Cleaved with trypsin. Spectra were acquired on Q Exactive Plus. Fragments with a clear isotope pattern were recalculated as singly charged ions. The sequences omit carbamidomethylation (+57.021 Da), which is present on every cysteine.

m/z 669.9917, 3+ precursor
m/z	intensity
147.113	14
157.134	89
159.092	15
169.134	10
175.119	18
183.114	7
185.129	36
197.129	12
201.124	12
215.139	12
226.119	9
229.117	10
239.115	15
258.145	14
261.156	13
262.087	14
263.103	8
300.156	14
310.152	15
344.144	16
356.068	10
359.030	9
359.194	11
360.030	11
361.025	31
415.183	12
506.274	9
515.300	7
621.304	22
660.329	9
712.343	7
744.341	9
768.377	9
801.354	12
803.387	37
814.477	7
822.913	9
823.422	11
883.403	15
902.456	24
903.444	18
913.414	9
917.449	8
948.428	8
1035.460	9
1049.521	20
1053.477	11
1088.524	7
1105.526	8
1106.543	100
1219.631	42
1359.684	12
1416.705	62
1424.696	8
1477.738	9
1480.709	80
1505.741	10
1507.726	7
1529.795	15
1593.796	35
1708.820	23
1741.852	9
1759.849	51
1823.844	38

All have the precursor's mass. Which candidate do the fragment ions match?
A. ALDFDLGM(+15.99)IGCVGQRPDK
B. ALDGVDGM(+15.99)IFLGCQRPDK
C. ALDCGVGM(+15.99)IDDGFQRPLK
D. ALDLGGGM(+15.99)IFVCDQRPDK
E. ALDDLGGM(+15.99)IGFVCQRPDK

Best fit: E

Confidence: confident, 99%
Annotated peaks: 147.113 = y1+; 157.134 = a2+; 185.129 = b2+; 201.124 = int(LD-CO); 229.117 = int(LD); 262.087 = int(GGM(+15.99)); 300.156 = b3+; 344.144 = int(LDD); 359.194 = y3+; 415.183 = b4+; 515.300 = y4+; 712.343 = y12++; 803.387 = y6+; 902.456 = y7+; 1049.521 = y8+; 1106.543 = y9+; 1219.631 = y10+; 1359.684 = y12-CH4SO+; 1416.705 = y13-CH4SO+; 1480.709 = y13+; 1529.795 = y14-CH4SO+; 1593.796 = y14+; 1708.820 = y15+; 1759.849 = y16-CH4SO+; 1823.844 = y16+